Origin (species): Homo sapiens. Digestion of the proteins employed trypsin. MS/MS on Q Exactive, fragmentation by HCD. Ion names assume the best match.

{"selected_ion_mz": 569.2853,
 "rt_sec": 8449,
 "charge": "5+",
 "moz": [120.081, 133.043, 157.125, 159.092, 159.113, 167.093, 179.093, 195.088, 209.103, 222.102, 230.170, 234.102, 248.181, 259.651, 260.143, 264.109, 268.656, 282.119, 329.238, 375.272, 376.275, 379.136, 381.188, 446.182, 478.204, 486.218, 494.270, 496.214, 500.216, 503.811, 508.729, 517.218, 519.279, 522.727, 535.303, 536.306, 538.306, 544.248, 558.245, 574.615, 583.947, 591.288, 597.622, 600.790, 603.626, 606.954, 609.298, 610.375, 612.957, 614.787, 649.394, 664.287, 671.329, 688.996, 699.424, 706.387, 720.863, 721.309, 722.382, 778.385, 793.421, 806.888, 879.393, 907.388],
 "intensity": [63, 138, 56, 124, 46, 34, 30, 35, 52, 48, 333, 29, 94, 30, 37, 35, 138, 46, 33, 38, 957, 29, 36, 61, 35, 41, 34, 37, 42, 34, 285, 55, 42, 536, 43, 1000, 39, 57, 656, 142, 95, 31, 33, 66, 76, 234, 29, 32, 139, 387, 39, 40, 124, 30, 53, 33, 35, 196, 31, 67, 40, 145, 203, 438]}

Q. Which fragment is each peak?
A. y1 (376.28); y2 (536.31); y2(2+) (268.66); y3 (649.39); b3 (446.18); b4 (517.22); b5 (664.29); b6 (721.31); b7 (907.39); b8(2+) (522.73); b9(2+) (558.25); b10(2+) (614.79); b11(2+) (671.33); b12(2+) (720.86); b14(2+) (806.89); b15(3+) (583.95); b16(3+) (612.96); b18(3+) (689.00); y2-NH3 (519.28); y2-NH3(2+) (260.14); a7 (879.39); internal GH-CO (167.09); internal GH (195.09); internal HA (209.10); internal GHS-H2O (264.11); internal GHS (282.12); internal GHSV (381.19); immonium F (120.08); immonium C(cam) (133.04); immonium W (159.09); cleaved tag (230.17)

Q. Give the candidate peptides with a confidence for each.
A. RC[Carbamidomethyl]EAFGWHAIIVDGHSVEELC[Carbamidomethyl]K[TMT6plex], probability 99%

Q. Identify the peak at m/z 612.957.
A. m/z 612.957: b16(3+), the first 16 residues (RCEAFGWHAIIVDGHS), charge 3+.

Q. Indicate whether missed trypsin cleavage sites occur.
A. 1, on the C-terminal side of R1.

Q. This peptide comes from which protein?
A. Transketolase (TKT, P29401), residues 205 to 226.

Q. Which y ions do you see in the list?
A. y1, y2 and y3.